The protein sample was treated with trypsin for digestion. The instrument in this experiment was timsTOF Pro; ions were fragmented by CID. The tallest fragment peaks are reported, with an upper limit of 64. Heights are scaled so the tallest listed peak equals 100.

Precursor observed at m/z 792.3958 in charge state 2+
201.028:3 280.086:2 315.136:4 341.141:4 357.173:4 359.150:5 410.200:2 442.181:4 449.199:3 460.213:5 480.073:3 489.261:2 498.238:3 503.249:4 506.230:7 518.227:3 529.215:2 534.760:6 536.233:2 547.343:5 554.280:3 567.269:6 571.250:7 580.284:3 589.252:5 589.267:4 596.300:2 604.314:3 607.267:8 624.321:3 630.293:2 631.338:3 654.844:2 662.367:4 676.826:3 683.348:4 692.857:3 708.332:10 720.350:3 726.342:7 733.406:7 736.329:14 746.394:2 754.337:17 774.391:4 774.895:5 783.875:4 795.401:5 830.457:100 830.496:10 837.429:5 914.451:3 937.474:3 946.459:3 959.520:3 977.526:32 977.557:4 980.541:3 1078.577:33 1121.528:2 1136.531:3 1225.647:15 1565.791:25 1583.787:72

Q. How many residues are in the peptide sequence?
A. 15 amino acid residues.

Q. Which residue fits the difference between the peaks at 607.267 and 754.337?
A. The gap is 147.070, which matches phenylalanine (F), residue mass 147.068.

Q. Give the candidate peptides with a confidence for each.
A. AEGTFTFPADVTTVK
Chance of being right: 99%
Next best: n/a

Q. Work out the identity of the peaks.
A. b4-H2O = 341.141, b4 = 359.150, y9(2+) = 489.261, b5 = 506.230, y5 = 547.343, b6-H2O = 589.267, y11-H2O(2+) = 604.314, b6 = 607.267, y12-H2O(2+) = 654.844, y6 = 662.367, y13-H2O(2+) = 683.348, a7 = 726.342, y7 = 733.406, b7-H2O = 736.329, b7 = 754.337, precursor-NH3(2+) = 783.875, y8 = 830.457, y9-H2O = 959.520, y9 = 977.526, y10 = 1078.577, b11 = 1136.531, y11 = 1225.647, precursor = 1583.787

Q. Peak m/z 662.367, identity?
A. The m/z 662.367 peak is y6, meaning the last 6 residues (DVTTVK), charge 1+.

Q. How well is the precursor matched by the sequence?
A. Computed m/z 792.4012, giving -6.8 ppm error.